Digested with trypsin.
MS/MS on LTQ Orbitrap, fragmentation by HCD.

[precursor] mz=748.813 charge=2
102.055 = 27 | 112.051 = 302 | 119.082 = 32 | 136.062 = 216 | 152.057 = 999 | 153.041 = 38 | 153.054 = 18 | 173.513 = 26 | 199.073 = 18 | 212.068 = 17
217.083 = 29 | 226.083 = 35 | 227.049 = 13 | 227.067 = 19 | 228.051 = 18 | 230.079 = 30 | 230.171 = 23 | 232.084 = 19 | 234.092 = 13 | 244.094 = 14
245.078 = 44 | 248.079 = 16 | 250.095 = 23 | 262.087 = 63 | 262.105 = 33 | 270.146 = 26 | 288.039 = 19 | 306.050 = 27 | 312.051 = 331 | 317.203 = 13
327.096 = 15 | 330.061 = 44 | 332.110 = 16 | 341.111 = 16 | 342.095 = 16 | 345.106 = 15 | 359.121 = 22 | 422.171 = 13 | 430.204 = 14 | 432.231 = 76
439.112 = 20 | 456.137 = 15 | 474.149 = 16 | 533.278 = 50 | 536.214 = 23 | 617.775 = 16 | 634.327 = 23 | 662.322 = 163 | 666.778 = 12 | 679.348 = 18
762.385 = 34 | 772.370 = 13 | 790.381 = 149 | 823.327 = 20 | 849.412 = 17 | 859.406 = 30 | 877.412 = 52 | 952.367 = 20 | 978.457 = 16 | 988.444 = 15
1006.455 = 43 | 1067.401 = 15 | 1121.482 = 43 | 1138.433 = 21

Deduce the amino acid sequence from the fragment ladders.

The precursor appears at m/z 748.813 with charge 2+; its neutral mass is 1495.611 Da.

From a start of one proton (1.007), the b ions read from the N-terminal end:
b1 317.203: +316.196 = S with the terminal +229.16
b2 432.231: +115.028 = D
b3 533.278: +101.047 = T
b4 662.322: +129.044 = E
b5 790.381: +128.059 = Q
b6 877.412: +87.031 = S
b7 1006.455: +129.043 = E
b8 1121.482: +115.027 = D
Final b -> MH+ less water: 357.13 = a gap, left open

Together the steps give (tmt)-SDTEQSED{357.13}, with each open stretch written as its mass.

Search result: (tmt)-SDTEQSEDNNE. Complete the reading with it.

Gap 357.13 -> NNE (357.128)
Its calculated mass is 1495.611 Da, and the precursor gives 1495.611.

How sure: 99%
Ion assignments: 262.105 y2 | 317.203 b1 | 432.231 b2 | 533.278 b3 | 662.322 b4 | 790.381 b5 | 877.412 b6 | 1006.455 b7 | 1121.482 b8 | 244.094 y2-H2O | 245.078 y2-NH3 | 359.121 y3-NH3 | 474.149 y4-NH3 | 772.370 b5-H2O | 859.406 b6-H2O | 988.444 b7-H2O | 634.327 a4 | 762.385 a5 | 849.412 a6 | 978.457 a7 | 332.110 internal-SED | 102.055 imm. E | 230.171 tag ion